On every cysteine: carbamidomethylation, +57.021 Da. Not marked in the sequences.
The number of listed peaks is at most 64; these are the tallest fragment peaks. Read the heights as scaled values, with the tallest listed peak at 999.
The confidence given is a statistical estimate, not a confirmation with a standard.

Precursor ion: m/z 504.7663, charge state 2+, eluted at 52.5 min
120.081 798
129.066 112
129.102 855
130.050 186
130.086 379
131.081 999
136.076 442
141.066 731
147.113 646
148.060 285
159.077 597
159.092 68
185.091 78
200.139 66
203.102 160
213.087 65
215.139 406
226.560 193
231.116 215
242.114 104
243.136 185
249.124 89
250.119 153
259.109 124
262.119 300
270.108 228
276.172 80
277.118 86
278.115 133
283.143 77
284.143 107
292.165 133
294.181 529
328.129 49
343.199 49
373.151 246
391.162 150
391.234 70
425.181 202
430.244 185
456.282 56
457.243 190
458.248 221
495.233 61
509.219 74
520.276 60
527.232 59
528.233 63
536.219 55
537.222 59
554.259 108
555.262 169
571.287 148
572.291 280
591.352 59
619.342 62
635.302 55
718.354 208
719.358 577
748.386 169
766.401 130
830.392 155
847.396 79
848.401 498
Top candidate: LEYKVDIE, probability 0.30
Neutral mass: 1007.518 Da
What each peak is:
148.06 y(1)
766.40 y(6)
243.14 b(2)
748.39 b(6)
130.05 y(1)-H2O
215.14 a(2)
136.08 Imm-Y

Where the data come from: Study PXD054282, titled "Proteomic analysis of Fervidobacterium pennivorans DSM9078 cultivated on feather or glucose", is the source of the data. Source species: Fervidobacterium pennivorans DSM 9078. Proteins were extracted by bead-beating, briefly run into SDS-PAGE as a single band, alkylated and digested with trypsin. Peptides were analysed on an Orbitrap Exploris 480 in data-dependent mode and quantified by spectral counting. Protein cleavage by trypsin. The instrument used was Orbitrap Exploris 480.